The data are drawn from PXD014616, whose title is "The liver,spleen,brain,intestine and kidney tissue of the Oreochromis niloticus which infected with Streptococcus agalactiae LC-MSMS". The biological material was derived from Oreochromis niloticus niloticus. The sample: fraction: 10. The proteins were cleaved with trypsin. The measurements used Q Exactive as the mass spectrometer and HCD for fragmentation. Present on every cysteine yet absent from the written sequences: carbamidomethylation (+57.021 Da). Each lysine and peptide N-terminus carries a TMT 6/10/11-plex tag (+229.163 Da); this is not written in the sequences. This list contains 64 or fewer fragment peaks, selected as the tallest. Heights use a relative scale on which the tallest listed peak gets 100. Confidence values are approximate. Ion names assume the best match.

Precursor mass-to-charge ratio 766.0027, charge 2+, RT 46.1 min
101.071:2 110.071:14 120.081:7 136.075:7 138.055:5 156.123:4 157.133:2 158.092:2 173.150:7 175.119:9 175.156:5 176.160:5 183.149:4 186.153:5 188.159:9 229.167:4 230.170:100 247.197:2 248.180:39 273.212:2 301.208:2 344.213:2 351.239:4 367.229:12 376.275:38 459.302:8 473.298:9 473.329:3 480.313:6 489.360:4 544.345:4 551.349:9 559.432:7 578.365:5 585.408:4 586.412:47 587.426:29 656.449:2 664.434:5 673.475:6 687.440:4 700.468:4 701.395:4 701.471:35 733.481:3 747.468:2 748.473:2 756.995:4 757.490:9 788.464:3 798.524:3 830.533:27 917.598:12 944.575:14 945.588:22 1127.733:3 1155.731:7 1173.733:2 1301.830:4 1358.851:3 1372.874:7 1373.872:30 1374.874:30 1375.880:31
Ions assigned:
y1 +K 376.275
y2 +L 489.360
y3 +P 586.412
y4 +F 733.481
y5 +P 830.533
y6 +N 944.575
b1 +K 587.426
b2 +N 701.471
b3 +P 798.524
b4 +F 945.588
b4 2+ 473.298
b6 +PL 1155.731
b6 2+ 578.365
a1 559.432
a2 673.475
a4 917.598
a6 1127.733
prec-H2O 2+ 756.995
prec-NH3 2+ 757.490
imm. F 120.081
cleaved tag 230.170
Possible identities:
1. KNPFPLK - firm
Modified residues: only the fixed ones; Formula: C65[13C]12H126N13[15N]3O15; Calculated mass: 1529.9902 Da; Precursor error: +0.4 ppm; Protein's organism: Oreochromis niloticus; Order not fixed by the main ion series: none